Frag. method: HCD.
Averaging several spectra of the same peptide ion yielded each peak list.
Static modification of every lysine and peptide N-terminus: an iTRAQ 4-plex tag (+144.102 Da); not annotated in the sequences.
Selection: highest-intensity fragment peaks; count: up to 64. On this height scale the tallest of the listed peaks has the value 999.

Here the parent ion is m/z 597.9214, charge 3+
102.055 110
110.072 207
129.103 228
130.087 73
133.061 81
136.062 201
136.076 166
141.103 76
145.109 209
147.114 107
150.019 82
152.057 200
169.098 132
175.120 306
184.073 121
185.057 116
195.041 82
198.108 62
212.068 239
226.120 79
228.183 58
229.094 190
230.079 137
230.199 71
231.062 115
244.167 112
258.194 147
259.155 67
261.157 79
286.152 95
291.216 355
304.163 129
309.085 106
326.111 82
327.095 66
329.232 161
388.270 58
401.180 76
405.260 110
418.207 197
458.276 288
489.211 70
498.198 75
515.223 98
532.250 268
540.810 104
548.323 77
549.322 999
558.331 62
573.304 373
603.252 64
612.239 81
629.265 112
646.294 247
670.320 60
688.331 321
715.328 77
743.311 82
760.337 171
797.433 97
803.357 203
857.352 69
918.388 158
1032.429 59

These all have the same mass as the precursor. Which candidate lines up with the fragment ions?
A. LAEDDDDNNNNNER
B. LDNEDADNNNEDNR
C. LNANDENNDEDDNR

A; LAEDDDDNNNNNER. Count of matched b and y ions: 14 for A, 2 for B and 2 for C.

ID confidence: 99%
Fragment assignments: {"immonium E": 102.055, "whole tag": 145.109, "y1": 175.120, "a1": 230.199, "b1": 258.194, "y2-H2O": 286.152, "y2": 304.163, "b2": 329.232, "y3-NH3": 401.180, "y3": 418.207, "b3": 458.276, "y4-NH3": 515.223, "y4": 532.250, "b4": 573.304, "y5-NH3": 629.265, "y5": 646.294, "b5-H2O": 670.320, "b5": 688.331, "y6-NH3": 743.311, "y6": 760.337, "b6": 803.357, "y7-NH3": 857.352, "b7": 918.388, "b8": 1032.429}